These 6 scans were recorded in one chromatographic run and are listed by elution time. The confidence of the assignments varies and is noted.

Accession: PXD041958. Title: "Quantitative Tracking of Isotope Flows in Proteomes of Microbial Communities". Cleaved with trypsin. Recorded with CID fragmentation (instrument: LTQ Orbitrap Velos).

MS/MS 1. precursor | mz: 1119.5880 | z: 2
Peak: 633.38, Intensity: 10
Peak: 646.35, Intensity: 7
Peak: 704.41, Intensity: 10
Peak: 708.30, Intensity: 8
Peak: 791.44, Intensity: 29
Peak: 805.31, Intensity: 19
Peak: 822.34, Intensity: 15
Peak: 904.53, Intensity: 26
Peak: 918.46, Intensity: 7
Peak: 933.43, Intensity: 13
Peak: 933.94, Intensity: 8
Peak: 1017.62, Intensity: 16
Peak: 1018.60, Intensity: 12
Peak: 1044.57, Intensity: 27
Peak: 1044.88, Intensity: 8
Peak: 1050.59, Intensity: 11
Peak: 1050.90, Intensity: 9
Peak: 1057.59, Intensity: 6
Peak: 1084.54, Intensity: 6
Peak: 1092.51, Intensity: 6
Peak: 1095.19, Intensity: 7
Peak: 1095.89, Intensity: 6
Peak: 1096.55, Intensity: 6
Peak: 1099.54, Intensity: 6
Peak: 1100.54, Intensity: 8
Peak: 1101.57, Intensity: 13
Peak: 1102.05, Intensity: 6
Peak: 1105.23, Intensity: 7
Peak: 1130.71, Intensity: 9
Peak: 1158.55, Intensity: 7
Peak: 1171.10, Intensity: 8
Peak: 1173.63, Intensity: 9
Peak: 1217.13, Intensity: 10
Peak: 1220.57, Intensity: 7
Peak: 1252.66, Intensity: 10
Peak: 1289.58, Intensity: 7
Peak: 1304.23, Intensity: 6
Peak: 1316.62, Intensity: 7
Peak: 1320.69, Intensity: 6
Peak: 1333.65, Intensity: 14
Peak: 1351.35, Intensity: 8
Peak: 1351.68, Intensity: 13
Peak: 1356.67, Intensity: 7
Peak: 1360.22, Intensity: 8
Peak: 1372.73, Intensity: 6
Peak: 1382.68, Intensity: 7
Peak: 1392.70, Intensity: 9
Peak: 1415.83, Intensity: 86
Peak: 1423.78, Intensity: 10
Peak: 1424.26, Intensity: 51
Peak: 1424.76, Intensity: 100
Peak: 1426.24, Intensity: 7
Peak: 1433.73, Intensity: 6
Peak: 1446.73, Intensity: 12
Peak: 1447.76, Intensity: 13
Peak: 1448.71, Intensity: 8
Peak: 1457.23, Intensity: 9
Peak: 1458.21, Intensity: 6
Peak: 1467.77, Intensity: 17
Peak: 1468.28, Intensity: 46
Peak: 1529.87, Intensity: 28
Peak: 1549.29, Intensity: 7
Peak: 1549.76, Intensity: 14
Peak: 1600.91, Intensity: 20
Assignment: YAGMDVANPTSLILSATMLLR picked at isotope +1, probability 90%
Peaks accounted for: {"y5": 633.38, "y6": 704.41, "b7": 708.30, "y7": 791.44, "b8-NH3": 805.31, "b8": 822.34, "y8": 904.53, "y9": 1017.62, "y10": 1130.71, "b12": 1220.57, "b13-NH3": 1316.62, "b13": 1333.65, "y13": 1415.83, "b14": 1446.73, "y14": 1529.87, "y15": 1600.91}

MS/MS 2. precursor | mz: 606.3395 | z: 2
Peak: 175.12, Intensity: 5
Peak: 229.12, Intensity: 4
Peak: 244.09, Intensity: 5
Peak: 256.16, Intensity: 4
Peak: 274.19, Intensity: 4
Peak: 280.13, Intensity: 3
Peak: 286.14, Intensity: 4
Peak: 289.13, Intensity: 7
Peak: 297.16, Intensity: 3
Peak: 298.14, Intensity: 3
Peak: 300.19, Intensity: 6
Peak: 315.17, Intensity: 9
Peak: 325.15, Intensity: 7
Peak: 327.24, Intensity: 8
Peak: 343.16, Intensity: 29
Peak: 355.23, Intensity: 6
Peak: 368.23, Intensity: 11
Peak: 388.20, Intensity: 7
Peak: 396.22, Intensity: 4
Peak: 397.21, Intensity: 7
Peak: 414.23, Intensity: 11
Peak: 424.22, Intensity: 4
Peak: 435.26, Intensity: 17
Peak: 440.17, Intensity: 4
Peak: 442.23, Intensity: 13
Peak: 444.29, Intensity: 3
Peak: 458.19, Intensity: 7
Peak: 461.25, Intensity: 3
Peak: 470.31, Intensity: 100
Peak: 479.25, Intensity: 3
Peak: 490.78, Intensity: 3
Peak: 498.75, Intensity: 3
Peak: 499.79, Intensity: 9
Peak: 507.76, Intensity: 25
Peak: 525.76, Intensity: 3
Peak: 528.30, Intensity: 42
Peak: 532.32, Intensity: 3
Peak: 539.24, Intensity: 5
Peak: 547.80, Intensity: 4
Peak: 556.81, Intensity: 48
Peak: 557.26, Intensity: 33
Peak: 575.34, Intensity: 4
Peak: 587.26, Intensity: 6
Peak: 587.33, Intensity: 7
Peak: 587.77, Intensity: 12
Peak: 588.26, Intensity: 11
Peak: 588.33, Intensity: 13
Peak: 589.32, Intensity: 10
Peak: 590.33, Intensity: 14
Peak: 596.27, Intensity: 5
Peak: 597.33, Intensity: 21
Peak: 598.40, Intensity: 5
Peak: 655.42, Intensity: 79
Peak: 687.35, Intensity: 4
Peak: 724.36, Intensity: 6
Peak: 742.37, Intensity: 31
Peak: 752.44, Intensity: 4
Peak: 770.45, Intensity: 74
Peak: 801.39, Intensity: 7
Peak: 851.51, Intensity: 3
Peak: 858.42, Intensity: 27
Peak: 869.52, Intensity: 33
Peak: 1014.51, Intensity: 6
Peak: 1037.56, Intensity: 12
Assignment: VGGQ[Deamidated]VDGKPVVR, probability 99%
Peaks accounted for: {"y1": 175.12, "Q[Deamidated]V internal": 229.12, "GGQ[Deamidated] internal": 244.09, "y2": 274.19, "GQ[Deamidated]V internal": 286.14, "a4": 315.17, "b4-H2O": 325.15, "b4": 343.16, "a5": 414.23, "b5-H2O": 424.22, "y8^2": 435.26, "b5": 442.23, "y4": 470.31, "y9-H2O^2": 490.78, "y9^2": 499.79, "y10^2": 528.30, "b6-H2O": 539.24, "y11-H2O^2": 547.80, "y11^2": 556.81, "b6": 557.26, "b7-H2O": 596.27, "parent-H2O^2": 597.33, "y5": 598.40, "y6": 655.42, "b8-H2O": 724.36, "b8": 742.37, "y7-H2O": 752.44, "y7": 770.45, "y8-H2O": 851.51, "y8": 869.52, "b11": 1037.56}

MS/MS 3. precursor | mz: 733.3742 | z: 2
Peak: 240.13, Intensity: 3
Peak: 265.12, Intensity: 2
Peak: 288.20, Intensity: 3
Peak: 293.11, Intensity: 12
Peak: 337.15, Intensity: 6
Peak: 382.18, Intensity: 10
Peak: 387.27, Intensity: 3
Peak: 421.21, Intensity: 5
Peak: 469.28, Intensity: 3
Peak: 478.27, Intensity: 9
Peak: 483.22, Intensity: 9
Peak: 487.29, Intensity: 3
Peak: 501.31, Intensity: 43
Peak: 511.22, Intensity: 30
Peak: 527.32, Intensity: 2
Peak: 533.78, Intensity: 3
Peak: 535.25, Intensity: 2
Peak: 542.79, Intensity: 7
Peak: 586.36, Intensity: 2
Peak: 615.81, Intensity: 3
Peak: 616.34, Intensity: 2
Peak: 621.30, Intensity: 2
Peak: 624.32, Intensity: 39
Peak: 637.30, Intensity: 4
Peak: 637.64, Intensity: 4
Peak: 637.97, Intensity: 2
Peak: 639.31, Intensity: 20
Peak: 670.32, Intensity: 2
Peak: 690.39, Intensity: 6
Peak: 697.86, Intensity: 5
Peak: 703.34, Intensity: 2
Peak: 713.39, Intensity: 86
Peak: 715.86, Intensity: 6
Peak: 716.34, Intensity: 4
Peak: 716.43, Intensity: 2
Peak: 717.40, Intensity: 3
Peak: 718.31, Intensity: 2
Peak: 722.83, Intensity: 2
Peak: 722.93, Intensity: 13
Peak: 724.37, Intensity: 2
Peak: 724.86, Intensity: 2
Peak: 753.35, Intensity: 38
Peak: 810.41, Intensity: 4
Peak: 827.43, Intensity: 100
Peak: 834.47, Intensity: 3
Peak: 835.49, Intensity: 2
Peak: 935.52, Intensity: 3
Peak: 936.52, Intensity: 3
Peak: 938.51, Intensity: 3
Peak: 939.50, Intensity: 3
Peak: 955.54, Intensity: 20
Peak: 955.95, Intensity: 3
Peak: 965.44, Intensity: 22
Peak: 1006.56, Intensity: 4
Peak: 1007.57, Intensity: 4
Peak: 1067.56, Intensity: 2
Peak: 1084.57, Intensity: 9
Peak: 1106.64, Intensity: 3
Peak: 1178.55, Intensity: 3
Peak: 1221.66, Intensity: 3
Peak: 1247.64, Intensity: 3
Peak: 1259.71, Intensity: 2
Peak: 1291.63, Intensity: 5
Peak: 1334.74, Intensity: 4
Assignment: AFYEKNPN[Deamidated]NVIR, probability 99%
Peaks accounted for: {"YE-CO internal": 265.12, "y2": 288.20, "YE internal": 293.11, "b3": 382.18, "y3": 387.27, "YEK internal": 421.21, "y8^2": 478.27, "b8^2": 483.22, "y4": 501.31, "b4": 511.22, "y9-H2O^2": 533.78, "YEKN internal": 535.25, "y9^2": 542.79, "y10-NH3^2": 615.81, "y5": 616.34, "b5-H2O": 621.30, "y10^2": 624.32, "b5": 639.31, "y11^2": 697.86, "y6": 713.39, "parent-H2O^2": 724.37, "parent-NH3^2": 724.86, "b6": 753.35, "y7-NH3": 810.41, "y7": 827.43, "y8-NH3": 938.51, "y8": 955.54, "b8": 965.44, "y9": 1084.57, "b10": 1178.55, "y10": 1247.64, "b11": 1291.63}

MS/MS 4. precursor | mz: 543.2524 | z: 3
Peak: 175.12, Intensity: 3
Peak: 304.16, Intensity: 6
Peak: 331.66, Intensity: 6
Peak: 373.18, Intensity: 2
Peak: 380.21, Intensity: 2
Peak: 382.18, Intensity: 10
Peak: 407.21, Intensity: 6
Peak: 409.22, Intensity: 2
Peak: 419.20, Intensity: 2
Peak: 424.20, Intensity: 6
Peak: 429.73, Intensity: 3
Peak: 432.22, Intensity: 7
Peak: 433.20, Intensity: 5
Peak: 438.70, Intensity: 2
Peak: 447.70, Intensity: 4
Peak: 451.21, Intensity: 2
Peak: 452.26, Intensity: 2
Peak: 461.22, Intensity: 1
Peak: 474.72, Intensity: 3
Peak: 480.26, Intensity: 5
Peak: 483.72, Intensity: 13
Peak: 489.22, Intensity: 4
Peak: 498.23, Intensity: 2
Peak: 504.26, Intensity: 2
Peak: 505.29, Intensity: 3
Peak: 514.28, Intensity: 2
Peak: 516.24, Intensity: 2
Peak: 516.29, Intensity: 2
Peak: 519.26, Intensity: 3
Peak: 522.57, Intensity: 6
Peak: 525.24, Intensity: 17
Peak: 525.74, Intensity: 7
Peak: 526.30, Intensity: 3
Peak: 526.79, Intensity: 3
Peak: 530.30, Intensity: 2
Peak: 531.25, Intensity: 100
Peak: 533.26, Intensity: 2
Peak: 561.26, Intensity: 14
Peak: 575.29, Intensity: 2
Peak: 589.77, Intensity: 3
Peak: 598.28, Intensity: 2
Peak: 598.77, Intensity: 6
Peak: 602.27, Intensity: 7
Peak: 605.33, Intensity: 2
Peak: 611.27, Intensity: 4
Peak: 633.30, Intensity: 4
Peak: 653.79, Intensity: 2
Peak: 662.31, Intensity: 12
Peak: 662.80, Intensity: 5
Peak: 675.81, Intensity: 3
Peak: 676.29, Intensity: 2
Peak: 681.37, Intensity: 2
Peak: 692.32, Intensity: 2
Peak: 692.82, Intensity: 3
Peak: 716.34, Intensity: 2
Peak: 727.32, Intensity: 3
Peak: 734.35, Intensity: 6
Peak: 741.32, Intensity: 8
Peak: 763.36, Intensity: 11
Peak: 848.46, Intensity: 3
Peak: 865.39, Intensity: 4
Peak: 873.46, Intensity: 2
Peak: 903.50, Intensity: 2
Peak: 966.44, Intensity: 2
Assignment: KMFPETMTTQ[Deamidated]QER, probability 85%; KMFPETMTTQQ[Deamidated]ER, probability 15%
Same sequence; the site is what is uncertain.
Peaks accounted for, assuming the first: {"y1": 175.12, "y2": 304.16, "y5^2": 331.66, "y6-H2O^2": 373.18, "y6^2": 382.18, "b3": 407.21, "b7-H2O^2": 424.20, "y3": 432.22, "b7^2": 433.20, "y7-H2O^2": 438.70, "y7^2": 447.70, "b8-H2O^2": 474.72, "b8^2": 483.72, "y8-H2O^2": 489.22, "y8^2": 498.23, "b4": 504.26, "b9-H2O^2": 525.24, "b9-NH3^2": 525.74, "y4": 561.26, "b10-H2O^2": 589.77, "b10^2": 598.77, "y10-H2O^2": 602.27, "y10^2": 611.27, "b5": 633.30, "b11-H2O^2": 653.79, "y5": 662.31, "b11^2": 662.80, "y11-H2O^2": 675.81, "y11-NH3^2": 676.29, "b6-H2O": 716.34, "b12^2": 727.32, "b6": 734.35, "y12-H2O^2": 741.32, "y6": 763.36, "b7": 865.39, "b8": 966.44}

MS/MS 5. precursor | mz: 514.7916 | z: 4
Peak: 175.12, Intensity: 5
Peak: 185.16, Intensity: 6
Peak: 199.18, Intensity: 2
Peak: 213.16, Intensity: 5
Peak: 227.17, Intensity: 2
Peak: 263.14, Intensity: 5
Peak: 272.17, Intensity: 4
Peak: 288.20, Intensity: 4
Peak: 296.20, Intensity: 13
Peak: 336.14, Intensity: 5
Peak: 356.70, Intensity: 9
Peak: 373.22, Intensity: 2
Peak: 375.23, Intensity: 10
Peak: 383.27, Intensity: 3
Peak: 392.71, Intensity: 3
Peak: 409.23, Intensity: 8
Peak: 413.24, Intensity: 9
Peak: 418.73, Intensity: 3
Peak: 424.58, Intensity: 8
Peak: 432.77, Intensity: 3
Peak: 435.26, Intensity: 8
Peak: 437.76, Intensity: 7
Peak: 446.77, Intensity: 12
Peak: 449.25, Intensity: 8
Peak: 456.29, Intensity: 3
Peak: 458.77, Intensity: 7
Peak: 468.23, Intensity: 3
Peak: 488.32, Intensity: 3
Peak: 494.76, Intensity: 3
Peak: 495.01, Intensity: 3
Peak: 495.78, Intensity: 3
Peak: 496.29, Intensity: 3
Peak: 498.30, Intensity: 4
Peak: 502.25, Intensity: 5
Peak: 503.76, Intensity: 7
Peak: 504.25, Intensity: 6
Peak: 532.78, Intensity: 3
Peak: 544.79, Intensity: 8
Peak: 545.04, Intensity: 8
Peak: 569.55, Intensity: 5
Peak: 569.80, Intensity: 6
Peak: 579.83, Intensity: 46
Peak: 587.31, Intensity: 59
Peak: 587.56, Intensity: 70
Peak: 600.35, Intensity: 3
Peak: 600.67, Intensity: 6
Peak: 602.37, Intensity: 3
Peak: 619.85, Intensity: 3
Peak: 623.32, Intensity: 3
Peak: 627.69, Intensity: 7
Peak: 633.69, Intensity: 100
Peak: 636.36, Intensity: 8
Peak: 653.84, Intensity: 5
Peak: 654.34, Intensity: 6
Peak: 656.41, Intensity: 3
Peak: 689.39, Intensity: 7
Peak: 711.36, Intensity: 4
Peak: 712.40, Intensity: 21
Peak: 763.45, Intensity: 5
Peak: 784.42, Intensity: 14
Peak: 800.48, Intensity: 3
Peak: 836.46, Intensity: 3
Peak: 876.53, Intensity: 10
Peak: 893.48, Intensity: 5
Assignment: GVVKVGDEIEIVGIRDTQK picked at isotope +1, probability 75%; none of these, probability 25%
Peaks accounted for: {"IVGI internal": 383.27, "b8^2": 392.71, "y7^2": 409.23, "y11^3": 424.58, "b9^2": 449.25, "y8^2": 458.77, "y10^2": 579.83, "y16^3": 600.67, "b12^2": 619.85, "y17^3": 633.69, "b8": 784.42}

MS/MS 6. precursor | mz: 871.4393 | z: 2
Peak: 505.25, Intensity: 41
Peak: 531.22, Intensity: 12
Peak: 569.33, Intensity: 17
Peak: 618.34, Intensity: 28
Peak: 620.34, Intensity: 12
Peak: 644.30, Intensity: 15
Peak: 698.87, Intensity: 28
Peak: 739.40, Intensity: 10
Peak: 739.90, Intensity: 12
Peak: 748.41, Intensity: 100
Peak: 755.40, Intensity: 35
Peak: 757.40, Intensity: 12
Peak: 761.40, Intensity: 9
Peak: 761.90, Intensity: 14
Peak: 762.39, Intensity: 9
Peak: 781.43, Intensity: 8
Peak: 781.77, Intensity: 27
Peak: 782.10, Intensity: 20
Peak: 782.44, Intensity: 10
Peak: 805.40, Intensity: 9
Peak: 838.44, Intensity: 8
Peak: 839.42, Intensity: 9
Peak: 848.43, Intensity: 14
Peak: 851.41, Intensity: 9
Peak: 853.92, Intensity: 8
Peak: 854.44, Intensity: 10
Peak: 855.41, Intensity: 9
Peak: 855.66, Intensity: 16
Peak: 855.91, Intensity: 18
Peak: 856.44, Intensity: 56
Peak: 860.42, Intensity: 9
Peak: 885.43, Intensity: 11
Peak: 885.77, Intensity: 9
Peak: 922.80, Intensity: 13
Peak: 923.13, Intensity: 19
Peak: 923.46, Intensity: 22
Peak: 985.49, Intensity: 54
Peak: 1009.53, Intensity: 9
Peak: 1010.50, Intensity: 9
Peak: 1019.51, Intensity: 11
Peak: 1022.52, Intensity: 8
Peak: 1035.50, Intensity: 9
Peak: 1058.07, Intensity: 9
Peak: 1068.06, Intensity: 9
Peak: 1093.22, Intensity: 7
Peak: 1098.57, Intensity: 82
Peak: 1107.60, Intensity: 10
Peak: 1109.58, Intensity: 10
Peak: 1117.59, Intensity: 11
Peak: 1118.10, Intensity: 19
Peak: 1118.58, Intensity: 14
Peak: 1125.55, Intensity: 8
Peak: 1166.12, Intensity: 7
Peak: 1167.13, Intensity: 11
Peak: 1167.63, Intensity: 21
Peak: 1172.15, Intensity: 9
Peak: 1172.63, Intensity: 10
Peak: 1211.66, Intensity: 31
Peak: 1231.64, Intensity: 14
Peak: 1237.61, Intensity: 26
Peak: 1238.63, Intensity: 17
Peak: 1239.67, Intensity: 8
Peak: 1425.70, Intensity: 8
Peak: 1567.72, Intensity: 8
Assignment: MN[Deamidated]VGQILETHLGMAAR, probability 99%
Peaks accounted for: {"y5": 505.25, "b5": 531.22, "y6": 618.34, "b6": 644.30, "y13^2": 698.87, "y14-H2O^2": 739.40, "y14-H2O^2 M+1": 739.90, "y14^2": 748.41, "y7": 755.40, "b7": 757.40, "y8-H2O": 838.44, "y8-NH3": 839.42, "y8": 856.44, "y9": 985.49, "y10": 1098.57, "y11": 1211.66, "b11": 1237.61}